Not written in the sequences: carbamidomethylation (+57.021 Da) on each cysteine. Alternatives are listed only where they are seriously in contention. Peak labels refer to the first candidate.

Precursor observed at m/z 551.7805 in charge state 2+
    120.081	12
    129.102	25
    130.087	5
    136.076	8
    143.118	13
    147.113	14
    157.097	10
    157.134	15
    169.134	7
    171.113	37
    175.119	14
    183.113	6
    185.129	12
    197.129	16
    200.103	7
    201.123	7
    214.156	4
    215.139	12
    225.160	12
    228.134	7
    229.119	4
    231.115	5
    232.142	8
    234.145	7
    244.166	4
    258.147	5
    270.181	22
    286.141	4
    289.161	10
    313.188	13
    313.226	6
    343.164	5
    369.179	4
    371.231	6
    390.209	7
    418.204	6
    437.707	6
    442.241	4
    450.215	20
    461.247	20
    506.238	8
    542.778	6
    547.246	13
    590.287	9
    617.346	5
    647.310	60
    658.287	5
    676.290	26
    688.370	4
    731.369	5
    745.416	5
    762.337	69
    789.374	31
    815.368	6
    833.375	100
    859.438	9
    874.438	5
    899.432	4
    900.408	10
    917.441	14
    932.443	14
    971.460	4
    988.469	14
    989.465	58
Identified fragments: internal-GV-CO 129.10, a2 143.12, internal-GV 157.10, b2 171.11, y1 175.12, internal-GVA 228.13, b3 270.18, internal-VAD 286.14, y2 289.16, internal-GVAD 343.16, y3 390.21, y4 461.25, precursor-H2O^2 542.78, y5 590.29, y6 647.31, y7 762.34, y8-H2O 815.37, y8 833.38, y9 932.44, y10-H2O 971.46, y10 989.47
Assignment: IGVADGEATNR
Match confidence: 99%
Molecular formula: C44H75N15O18
Precursor mass error: +4.5 ppm
Explained intensity: 56%
Bond coverage: 10 of 10
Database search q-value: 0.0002
Observed mass: 1101.546 Da

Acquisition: The peptides result from digestion with trypsin. Dissociation method: HCD.